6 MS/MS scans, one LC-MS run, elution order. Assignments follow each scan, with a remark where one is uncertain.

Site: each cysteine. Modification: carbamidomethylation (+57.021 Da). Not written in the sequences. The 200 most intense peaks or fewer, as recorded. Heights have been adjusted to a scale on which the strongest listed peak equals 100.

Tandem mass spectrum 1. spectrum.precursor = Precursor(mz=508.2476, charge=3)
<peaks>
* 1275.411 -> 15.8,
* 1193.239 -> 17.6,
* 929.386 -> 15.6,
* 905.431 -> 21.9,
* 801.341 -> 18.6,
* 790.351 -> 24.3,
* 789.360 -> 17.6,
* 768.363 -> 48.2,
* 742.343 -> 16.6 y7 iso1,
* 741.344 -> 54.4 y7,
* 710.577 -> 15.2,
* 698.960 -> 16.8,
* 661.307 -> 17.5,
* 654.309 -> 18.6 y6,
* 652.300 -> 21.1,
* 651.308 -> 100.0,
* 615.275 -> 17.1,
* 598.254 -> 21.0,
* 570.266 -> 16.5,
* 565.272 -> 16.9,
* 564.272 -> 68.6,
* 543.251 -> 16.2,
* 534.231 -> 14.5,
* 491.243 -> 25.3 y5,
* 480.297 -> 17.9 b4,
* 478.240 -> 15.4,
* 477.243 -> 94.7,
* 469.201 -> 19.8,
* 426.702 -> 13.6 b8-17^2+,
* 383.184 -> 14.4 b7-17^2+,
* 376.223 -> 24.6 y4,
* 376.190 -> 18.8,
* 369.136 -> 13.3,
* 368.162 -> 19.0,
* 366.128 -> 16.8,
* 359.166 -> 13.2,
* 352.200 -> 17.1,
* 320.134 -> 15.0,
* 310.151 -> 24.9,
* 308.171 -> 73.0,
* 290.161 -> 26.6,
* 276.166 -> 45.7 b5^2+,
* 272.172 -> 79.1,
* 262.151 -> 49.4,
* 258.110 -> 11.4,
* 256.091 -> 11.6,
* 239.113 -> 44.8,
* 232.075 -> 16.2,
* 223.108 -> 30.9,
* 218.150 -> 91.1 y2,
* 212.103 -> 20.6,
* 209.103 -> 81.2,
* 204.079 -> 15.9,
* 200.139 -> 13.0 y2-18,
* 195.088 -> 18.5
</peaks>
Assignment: KLTHACASYDSAAK - 95%
Monoisotopic mass: 1521.7246 Da
Matched intensity: 21%
Further peaks fit a co-eluting peptide: AVHGSSTQHMAEAASSTNSR (4+), giving y2 262.151, b3 308.171, y4 477.243, y5 564.272, y6 651.308, b8 768.363

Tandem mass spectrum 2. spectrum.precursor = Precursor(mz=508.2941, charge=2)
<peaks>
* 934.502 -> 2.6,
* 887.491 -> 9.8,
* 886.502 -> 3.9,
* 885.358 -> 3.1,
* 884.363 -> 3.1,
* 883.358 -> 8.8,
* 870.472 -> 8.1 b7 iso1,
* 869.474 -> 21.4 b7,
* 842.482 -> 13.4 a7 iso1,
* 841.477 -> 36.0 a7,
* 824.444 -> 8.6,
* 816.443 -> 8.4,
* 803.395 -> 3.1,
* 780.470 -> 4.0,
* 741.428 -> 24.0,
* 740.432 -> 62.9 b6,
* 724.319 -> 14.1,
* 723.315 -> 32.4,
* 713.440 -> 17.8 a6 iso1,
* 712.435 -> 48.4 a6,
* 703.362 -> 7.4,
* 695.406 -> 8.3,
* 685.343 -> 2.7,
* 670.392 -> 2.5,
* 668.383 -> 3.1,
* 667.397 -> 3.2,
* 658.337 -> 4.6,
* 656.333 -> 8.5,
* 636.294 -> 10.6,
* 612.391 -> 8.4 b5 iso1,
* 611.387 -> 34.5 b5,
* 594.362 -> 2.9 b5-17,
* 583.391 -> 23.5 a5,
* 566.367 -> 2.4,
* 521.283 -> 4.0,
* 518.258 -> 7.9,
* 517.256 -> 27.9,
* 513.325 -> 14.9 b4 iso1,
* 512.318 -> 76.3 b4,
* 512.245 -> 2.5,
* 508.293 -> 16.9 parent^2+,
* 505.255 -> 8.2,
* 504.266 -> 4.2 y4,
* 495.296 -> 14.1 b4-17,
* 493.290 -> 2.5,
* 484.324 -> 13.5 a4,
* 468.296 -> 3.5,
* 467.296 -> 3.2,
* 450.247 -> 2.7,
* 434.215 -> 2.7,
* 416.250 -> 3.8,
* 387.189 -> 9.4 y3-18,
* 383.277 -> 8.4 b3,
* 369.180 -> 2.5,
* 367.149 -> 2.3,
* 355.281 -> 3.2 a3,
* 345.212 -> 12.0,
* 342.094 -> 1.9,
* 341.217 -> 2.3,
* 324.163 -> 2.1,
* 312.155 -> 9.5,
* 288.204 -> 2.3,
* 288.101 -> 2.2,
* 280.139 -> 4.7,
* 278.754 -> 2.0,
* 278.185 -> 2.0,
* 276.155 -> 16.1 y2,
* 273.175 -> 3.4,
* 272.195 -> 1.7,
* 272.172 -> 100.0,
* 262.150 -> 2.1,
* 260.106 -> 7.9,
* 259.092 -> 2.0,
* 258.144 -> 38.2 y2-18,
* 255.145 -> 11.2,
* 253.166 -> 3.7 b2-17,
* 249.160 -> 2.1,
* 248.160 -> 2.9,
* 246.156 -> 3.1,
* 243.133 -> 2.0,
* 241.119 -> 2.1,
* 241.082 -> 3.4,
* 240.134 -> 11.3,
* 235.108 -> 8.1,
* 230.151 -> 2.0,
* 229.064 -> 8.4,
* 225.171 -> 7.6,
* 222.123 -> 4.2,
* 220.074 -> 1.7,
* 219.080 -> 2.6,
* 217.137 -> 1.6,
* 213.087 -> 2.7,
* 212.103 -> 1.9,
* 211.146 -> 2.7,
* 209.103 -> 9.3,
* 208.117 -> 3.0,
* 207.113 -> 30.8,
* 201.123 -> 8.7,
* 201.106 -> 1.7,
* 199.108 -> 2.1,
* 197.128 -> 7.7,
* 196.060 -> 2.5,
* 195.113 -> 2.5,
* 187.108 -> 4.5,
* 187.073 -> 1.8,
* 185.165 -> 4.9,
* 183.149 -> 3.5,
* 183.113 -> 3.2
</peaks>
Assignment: RLLEVEEK - 70%; or another sequence or form - 30%

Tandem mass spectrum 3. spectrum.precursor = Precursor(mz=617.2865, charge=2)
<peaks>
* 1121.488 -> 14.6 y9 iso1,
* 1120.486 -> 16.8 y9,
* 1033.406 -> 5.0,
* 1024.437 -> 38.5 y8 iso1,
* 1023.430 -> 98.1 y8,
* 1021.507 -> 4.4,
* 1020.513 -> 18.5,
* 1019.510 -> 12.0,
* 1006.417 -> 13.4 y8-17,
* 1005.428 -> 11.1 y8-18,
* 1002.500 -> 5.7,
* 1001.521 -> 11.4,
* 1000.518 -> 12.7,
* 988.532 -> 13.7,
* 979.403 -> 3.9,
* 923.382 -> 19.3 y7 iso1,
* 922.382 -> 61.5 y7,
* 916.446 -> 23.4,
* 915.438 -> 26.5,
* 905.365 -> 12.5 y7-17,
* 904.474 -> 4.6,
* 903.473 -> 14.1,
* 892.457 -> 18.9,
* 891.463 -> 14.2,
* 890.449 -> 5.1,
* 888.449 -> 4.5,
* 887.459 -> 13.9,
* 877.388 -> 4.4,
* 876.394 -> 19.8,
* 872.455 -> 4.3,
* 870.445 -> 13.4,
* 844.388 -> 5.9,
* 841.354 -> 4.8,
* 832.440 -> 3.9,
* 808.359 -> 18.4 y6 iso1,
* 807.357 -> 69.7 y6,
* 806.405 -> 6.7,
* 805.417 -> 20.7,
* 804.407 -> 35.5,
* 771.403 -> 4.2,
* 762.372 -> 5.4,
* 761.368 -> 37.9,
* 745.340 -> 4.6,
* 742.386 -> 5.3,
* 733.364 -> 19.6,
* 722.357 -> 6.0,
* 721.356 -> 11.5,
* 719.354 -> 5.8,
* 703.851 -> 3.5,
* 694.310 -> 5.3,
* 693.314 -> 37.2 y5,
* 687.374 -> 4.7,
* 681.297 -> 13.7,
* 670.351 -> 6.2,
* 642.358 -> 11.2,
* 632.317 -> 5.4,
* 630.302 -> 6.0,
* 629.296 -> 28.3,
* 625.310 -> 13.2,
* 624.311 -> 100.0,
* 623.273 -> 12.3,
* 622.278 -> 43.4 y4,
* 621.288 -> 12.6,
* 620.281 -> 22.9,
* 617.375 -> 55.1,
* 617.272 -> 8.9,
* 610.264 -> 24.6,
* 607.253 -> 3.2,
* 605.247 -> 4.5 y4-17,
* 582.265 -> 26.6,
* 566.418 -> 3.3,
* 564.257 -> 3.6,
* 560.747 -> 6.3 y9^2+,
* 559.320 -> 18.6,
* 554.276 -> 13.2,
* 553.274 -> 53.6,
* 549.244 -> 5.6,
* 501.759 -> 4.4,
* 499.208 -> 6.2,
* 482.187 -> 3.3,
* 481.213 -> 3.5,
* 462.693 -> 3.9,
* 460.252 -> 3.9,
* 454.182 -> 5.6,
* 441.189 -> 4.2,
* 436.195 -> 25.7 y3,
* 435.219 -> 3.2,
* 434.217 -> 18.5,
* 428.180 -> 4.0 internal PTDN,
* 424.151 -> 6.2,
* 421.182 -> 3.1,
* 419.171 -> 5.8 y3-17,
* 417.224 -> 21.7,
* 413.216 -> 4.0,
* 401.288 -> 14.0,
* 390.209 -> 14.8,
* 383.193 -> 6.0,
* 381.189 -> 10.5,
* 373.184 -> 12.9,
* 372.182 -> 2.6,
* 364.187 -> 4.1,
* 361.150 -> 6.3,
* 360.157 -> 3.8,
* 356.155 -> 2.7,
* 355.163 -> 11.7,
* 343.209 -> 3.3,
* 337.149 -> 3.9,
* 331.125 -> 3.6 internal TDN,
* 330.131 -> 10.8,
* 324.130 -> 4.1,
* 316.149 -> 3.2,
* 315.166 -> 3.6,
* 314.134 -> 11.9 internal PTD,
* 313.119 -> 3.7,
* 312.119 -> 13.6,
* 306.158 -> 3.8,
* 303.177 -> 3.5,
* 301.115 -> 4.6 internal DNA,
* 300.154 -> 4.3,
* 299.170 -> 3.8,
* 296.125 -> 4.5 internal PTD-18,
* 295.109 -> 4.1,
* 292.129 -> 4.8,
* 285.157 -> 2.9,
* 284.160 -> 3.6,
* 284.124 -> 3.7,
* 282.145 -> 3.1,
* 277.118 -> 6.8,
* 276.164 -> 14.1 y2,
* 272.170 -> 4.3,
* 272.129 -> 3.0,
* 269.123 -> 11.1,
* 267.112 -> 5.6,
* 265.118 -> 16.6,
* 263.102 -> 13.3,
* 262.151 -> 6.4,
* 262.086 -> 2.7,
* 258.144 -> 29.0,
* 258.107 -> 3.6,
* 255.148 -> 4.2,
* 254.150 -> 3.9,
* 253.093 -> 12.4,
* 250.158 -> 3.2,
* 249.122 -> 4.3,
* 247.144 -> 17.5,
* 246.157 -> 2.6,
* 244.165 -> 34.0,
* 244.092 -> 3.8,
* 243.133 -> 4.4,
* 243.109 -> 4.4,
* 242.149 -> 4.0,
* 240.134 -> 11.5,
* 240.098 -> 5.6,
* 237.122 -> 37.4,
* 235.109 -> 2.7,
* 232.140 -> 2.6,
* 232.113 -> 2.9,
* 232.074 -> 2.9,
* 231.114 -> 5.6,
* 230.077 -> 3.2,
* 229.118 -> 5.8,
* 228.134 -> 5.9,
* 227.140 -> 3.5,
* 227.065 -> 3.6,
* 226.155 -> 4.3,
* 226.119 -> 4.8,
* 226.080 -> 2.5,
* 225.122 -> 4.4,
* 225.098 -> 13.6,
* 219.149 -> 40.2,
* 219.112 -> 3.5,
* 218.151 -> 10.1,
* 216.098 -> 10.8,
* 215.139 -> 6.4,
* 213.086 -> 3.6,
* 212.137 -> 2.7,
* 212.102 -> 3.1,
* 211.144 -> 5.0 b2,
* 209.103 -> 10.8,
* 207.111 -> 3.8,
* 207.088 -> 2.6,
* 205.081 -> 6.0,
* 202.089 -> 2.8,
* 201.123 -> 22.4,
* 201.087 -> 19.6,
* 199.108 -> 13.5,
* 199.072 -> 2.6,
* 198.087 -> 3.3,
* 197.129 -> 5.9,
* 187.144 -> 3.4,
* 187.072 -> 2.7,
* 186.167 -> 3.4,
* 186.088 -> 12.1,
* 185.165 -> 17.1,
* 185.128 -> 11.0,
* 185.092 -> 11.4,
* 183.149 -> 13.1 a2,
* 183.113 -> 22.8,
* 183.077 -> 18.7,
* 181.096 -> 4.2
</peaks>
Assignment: LPTDNAWCTR - 99%
Monoisotopic mass: 1232.5608 Da
Matched intensity: 24%

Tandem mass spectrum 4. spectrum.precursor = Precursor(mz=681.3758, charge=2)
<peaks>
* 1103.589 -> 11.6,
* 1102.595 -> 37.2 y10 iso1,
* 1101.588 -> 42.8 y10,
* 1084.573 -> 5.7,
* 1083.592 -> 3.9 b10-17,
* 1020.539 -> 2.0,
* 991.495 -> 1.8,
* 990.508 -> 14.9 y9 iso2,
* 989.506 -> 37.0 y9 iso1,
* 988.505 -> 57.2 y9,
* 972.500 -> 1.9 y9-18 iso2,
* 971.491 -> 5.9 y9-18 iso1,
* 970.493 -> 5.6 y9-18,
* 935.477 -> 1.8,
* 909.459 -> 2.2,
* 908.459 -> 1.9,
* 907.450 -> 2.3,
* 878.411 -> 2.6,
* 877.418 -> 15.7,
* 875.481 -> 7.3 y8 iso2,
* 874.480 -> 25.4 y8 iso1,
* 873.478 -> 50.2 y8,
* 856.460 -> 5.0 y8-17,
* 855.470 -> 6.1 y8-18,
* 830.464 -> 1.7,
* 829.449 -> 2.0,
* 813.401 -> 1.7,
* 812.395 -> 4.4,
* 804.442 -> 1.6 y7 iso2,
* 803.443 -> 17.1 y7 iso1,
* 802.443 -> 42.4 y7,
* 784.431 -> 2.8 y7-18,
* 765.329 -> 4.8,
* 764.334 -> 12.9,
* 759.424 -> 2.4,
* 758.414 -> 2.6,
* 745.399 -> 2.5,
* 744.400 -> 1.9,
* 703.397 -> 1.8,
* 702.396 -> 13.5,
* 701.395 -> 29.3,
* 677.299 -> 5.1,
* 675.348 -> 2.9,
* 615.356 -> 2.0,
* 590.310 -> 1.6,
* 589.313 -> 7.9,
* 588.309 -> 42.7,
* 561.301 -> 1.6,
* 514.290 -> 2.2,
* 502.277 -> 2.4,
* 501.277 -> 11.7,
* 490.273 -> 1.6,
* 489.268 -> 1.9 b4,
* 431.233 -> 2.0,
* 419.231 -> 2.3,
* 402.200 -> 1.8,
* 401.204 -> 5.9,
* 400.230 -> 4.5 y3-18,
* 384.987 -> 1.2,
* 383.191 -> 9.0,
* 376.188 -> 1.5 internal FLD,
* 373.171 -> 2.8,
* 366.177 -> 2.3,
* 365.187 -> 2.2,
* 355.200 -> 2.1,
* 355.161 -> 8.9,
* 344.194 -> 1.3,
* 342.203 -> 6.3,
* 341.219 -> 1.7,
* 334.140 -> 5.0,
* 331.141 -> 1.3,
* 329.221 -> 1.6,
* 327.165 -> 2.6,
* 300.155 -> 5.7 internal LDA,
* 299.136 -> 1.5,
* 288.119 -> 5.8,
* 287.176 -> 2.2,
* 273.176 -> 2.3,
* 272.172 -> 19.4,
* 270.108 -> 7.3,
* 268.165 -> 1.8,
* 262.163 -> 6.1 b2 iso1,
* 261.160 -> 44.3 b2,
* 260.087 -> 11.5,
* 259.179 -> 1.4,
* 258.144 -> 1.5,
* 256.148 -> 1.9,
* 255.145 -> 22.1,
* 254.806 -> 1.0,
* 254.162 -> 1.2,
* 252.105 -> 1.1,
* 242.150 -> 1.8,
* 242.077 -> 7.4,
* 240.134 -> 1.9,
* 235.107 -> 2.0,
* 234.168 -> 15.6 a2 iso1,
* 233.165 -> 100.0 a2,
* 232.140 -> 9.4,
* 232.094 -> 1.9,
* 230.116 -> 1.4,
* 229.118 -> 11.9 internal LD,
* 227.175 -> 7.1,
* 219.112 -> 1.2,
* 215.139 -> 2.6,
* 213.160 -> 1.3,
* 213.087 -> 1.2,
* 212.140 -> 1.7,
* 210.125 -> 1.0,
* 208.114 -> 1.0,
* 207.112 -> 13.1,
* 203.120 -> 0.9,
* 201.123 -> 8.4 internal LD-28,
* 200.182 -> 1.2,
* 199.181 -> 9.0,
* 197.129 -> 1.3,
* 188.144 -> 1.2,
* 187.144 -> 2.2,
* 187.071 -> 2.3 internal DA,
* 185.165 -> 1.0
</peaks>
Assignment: LFLDAEAALRDK - 80%; or another sequence or form - 20%
Further peaks fit a co-eluting peptide: DGSLIISGWSDGR (2+), giving y2 232.140, b3 260.087, b4 373.171, y6 677.299, y7 764.334, y8 877.418, y10 1103.589

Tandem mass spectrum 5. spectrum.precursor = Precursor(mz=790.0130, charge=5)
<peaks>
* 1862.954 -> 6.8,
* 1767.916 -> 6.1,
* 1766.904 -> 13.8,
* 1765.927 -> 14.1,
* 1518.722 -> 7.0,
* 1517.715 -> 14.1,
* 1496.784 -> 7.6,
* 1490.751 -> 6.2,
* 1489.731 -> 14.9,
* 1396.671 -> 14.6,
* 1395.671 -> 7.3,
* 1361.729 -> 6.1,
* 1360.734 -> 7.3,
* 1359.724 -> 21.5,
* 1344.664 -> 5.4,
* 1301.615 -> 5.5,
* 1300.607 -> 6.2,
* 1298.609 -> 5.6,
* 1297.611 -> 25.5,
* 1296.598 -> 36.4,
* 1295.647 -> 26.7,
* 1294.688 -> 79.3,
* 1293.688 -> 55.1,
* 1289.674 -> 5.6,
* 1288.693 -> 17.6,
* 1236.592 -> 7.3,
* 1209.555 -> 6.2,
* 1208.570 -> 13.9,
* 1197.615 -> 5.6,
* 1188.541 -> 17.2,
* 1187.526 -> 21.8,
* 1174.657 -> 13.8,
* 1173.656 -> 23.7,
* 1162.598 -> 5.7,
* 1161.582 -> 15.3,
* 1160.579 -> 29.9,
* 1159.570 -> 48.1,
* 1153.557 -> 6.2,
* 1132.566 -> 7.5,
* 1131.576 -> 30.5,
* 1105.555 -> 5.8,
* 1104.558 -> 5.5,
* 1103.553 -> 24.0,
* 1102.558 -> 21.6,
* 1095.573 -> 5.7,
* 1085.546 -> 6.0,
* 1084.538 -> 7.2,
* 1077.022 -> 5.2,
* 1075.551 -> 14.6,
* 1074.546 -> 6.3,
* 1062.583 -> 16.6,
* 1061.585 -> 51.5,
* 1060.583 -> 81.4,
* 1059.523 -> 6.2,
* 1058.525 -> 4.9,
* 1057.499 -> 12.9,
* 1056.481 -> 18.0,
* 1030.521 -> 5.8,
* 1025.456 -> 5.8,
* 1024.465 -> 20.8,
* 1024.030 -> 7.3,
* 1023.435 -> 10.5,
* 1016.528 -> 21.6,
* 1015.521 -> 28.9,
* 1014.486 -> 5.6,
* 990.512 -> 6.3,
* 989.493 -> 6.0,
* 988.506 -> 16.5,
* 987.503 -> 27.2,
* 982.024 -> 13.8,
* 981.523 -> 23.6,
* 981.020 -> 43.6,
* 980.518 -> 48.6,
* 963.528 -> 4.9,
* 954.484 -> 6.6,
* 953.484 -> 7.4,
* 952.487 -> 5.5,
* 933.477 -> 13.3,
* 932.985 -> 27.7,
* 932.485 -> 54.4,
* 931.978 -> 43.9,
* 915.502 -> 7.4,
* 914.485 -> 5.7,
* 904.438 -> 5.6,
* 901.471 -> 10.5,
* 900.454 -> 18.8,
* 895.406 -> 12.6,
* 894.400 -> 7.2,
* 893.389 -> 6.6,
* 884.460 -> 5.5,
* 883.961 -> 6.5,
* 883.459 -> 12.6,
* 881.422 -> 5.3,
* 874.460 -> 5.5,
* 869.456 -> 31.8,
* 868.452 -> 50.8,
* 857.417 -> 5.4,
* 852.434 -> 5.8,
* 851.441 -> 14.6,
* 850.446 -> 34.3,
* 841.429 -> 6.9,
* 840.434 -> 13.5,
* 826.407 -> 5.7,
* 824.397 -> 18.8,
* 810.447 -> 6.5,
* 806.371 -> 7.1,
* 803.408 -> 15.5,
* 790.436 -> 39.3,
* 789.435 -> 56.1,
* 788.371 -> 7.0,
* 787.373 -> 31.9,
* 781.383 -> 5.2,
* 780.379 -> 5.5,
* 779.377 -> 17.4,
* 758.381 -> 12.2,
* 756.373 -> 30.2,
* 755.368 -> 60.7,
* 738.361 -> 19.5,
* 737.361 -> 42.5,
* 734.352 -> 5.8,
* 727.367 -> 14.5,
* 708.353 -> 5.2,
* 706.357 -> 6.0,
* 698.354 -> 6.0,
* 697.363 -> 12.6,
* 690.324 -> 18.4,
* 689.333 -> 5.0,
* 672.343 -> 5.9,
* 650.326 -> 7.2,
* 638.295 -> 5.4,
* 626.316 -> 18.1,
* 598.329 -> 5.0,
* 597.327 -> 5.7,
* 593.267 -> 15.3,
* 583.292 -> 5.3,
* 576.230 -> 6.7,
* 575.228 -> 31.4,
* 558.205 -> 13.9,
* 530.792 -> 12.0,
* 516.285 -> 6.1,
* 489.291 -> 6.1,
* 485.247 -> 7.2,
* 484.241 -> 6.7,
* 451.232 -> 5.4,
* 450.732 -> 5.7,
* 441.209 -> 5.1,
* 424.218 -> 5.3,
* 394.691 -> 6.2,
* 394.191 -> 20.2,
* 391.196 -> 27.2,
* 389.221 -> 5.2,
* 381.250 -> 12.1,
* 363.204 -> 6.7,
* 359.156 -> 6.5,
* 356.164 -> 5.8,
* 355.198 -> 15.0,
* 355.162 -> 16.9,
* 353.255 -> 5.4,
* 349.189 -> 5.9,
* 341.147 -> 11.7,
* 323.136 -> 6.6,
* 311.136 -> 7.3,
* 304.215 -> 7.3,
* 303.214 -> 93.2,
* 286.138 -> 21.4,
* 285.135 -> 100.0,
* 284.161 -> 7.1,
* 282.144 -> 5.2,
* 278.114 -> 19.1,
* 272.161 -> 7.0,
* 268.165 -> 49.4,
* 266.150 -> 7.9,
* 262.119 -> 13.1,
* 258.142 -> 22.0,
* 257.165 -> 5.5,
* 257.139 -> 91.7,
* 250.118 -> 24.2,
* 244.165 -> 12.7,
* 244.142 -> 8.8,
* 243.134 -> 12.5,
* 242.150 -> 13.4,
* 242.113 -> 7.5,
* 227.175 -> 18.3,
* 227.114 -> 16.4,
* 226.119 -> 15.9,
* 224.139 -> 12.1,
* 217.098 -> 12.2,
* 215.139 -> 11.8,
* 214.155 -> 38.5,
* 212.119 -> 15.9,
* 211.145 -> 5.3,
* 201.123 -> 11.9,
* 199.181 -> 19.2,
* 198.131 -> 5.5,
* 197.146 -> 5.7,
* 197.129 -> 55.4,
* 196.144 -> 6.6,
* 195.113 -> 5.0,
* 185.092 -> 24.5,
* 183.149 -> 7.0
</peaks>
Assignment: no confident match

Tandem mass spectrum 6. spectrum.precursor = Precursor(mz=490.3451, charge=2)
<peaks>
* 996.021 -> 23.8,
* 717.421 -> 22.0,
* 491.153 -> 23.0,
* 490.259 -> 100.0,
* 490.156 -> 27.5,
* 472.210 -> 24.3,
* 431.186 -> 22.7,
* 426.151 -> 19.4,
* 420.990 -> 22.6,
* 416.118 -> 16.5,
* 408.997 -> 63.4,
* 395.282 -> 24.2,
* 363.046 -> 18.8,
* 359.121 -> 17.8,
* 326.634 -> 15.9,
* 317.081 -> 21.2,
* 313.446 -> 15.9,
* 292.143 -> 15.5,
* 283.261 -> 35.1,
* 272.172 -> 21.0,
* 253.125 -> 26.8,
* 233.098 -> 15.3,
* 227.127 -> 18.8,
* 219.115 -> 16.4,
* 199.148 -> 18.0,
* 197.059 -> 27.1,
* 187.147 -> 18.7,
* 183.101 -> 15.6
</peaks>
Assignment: not identified

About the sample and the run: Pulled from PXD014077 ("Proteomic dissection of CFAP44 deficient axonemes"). The sample comes from Leishmania mexicana MHOM/GT/2001/U1103. Protease for the digest: trypsin. Mass spectrometer Q Exactive, fragmentation HCD.